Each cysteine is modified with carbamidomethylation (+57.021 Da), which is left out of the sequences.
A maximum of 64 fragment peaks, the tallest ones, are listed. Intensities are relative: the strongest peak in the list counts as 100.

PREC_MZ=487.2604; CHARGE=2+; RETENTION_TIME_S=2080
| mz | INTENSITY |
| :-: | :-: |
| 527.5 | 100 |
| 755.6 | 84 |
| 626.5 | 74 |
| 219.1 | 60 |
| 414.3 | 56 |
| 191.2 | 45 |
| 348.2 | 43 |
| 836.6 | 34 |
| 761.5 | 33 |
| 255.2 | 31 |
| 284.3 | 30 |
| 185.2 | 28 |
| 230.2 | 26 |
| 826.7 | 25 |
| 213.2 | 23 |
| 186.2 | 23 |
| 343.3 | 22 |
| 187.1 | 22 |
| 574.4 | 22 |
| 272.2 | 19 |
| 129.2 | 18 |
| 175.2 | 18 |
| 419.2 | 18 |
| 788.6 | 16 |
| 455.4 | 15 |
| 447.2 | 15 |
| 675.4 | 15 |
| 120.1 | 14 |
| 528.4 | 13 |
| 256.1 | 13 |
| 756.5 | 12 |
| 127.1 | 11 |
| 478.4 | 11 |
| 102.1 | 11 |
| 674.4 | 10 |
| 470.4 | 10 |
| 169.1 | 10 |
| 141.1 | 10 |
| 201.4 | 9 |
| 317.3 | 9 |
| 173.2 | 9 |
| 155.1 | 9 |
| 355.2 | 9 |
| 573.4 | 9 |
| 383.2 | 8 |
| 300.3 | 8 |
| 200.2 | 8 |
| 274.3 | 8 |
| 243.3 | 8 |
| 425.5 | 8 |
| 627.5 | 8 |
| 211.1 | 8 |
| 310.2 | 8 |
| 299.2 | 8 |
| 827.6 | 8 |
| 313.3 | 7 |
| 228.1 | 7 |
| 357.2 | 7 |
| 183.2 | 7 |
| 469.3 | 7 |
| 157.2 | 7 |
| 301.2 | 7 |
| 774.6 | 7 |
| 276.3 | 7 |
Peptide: M(ox)AEVLAAPR
P(correct): 99%
Calculated monoisotopic mass: 972.5063 Da | Precursor error: -0.0 ppm | Bond coverage: 8 of 8 | Precursor neutral mass: 972.506 Da | Residues whose order the peaks leave open: none
Annotation:
175.2 → y1
272.2 → y2
343.3 → y3
414.3 → y4
527.5 → y5
626.5 → y6
755.6 → y7
826.7 → y8
219.1 → b2
348.2 → b3
447.2 → b4
157.2 → y1-18
255.2 → y2-17
120.1 → a1
191.2 → a2
674.4 → a7
478.4 → prec-18^2
528.4 → y5 13C
627.5 → y6 13C
756.5 → y7 13C
827.6 → y8 13C

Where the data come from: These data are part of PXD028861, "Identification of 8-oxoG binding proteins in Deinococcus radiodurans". This one is from Deinococcus radiodurans R1 = ATCC 13939 = DSM 20539. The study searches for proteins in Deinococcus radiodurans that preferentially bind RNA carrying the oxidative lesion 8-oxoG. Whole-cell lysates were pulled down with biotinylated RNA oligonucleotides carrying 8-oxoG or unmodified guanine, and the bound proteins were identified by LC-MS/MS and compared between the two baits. The digestion used trypsin. How were the ions fragmented? By HCD. Fragment tolerance: 0.5 m/z.